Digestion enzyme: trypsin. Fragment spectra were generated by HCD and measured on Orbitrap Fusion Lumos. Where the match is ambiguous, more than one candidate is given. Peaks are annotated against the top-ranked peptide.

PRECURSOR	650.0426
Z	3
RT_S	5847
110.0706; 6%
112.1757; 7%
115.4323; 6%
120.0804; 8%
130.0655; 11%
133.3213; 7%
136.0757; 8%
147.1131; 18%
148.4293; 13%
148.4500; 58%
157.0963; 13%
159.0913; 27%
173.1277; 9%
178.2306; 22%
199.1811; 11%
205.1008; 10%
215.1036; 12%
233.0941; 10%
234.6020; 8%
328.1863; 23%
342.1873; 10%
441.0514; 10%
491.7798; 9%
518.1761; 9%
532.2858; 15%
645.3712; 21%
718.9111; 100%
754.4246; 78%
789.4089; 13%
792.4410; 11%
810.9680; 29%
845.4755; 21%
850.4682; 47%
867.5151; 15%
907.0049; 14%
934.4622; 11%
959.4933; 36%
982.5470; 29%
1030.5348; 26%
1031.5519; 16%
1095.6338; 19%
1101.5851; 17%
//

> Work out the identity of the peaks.
532.2858: y5, 645.3712: y6, 845.4755: y8, 982.5470: y9, 491.7798: y9^2+, 1095.6338: y10, 718.9111: y13^2+, 754.4246: y14^2+, 810.9680: y15^2+, 867.5151: y16^2+, 215.1036: b2, 328.1863: b3, 342.1873: internal PMI, 110.0706: immonium H

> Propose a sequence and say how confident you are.
- VDLLAPMIIHSILTQGAR, probability 99%

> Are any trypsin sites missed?
Missed sites: 0.

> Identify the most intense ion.
mz=718.9111; ion=y13^2+; description=the last 13 residues (PMIIHSILTQGAR), charge 2+

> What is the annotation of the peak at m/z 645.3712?
Peak m/z 645.3712 -> y6: the last 6 residues (LTQGAR), charge 1+.

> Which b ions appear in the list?
b2 and b3.